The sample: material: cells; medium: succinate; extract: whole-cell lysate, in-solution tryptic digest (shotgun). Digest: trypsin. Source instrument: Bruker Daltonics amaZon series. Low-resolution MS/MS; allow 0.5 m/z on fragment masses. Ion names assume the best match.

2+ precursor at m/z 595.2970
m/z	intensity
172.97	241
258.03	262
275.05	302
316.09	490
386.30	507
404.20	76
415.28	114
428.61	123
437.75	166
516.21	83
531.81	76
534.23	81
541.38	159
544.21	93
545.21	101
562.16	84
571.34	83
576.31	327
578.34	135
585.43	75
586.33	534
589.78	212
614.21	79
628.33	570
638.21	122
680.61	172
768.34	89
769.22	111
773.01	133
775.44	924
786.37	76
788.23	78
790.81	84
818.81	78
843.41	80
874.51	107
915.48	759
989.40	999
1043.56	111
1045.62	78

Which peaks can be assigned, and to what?
989.40 -> y8 | 775.44 -> y6 | 915.48 -> b8 | 628.33 -> y5 | 586.33 -> precursor-18^2+ | 386.30 -> y3-18 | 316.09 -> b3 | 275.05 -> y2 | 437.75 -> y7^2+ | 541.38 -> y4 | 415.28 -> b4 | 1043.56 -> b9 | 874.51 -> y7 | 768.34 -> b7-18 | 404.20 -> y3 | 786.37 -> b7

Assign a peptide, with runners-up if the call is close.
SLDVFSHEQK
Probability: 99%
Lower-ranked matches: -